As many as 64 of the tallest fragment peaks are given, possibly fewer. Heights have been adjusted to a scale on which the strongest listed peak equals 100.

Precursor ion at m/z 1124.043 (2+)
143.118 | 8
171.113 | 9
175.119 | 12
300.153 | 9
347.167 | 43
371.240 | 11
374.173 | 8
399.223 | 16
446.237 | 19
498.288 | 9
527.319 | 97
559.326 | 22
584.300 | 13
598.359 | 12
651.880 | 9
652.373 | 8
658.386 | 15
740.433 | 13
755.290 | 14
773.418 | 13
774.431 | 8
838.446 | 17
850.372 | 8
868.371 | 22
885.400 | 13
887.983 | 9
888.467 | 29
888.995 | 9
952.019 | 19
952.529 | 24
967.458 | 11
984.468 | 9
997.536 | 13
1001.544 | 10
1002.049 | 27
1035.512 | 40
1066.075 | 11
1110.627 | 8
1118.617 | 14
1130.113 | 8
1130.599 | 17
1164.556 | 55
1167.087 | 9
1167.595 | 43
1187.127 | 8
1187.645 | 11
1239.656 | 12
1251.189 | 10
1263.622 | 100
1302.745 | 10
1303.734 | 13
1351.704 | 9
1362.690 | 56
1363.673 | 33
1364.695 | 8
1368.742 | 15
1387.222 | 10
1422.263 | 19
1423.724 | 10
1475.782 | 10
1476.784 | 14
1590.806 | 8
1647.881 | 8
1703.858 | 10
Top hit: GIEEDGGNLVVEFDDVLVGDR (99%)
Intensity explained: 42%
Backbone bonds with an ion: 14 of 20
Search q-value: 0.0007
Protein: Putative adenylylsulfate reductase-associated electron transfer protein QmoB (SAMN02745219_03060, A0A1M6L585)
Position in protein: 371-391
Neutral mass: 2246.071 Da
Termini: one end was not made by the enzyme
Order not fixed by the main ion series: G1-I2, E4-D5, G6-N8, F13-D14, G19-D20
Fragment ions: y1 = 175.12, y3 = 347.17, y4 = 446.24, y5 = 559.33, y6 = 658.39, y7 = 773.42, y9 = 1035.51, y10 = 1164.56, y11 = 1263.62, y12 = 1362.69, y13 = 1475.78, y16 = 1703.86, b2 = 171.11, b3 = 300.15, b9 = 885.40, b10 = 984.47, b8-17 = 755.29, b9-17 = 868.37, a2 = 143.12, y13 13C = 1476.78

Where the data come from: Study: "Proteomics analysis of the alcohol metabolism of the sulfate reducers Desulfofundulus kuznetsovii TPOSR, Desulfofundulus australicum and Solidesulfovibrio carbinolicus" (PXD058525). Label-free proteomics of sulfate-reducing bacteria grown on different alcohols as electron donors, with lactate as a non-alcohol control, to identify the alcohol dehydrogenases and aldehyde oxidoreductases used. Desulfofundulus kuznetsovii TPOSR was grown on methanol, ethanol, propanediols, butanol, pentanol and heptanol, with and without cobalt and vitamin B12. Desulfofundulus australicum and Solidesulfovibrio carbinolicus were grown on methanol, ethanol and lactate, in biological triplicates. Recorded for this sample: organism: Desulfofundulus kuznetsovii; strain: TPOSR; material: cells; genotype: wild type; treatment: electron donor: butanol; dose: 5 mM; medium: sulfate basal medium with cobalt and vitamin B12; time: mid-exponential phase; setting: 55 °C. Proteins were proteolysed with trypsin. Instrument: Orbitrap Exploris 480; fragmentation: HCD.